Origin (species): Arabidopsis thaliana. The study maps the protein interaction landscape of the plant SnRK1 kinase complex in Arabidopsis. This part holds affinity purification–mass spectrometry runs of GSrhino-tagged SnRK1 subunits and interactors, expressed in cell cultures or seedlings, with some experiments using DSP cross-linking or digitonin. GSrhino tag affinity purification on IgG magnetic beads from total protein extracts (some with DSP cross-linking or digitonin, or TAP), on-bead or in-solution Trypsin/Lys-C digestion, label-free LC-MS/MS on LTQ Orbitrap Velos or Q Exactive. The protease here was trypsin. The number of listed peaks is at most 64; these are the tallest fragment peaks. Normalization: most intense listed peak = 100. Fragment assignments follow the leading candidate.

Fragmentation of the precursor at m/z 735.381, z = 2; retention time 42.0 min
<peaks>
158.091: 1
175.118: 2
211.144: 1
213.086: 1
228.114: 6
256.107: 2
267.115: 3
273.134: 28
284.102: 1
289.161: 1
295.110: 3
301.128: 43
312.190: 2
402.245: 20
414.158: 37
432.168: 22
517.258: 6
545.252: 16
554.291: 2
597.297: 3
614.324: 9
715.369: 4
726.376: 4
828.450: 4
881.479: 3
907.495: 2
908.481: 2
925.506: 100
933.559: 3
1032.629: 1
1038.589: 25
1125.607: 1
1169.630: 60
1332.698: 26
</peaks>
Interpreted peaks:
175.12: y1 +R
289.16: y3 +GG
402.25: y4 +L
614.32: y6 +PD
715.37: y7 +T
828.45: y8 +L
925.51: y9 +P
1038.59: y10 +L
1169.63: y11 +M
1332.70: y12 +Y
301.13: b2 +HY
432.17: b3 +M
545.25: b4 +L
158.09: y1-NH3
597.30: y6-NH3
907.50: y9-H2O
908.48: y9-NH3
414.16: b3-H2O
273.13: a2
517.26: a4
726.38: parent-H2O(2+)
211.14: int LP
213.09: int PD
267.12: int YM-CO
295.11: int YM
312.19: int PLT
Match: HYMLPLTPDLGGR (firm, 99%)
Modifications: none | Chemical formula: C66H104N18O18S | Theoretical neutral mass: 1468.7497 Da | Matched intensity: 96% | Bond coverage: 10 of 12 | Source protein: Alpha,alpha-trehalose-phosphate synthase [UDP-forming] 5 (TPS5, O23617) | Position in protein: 159-171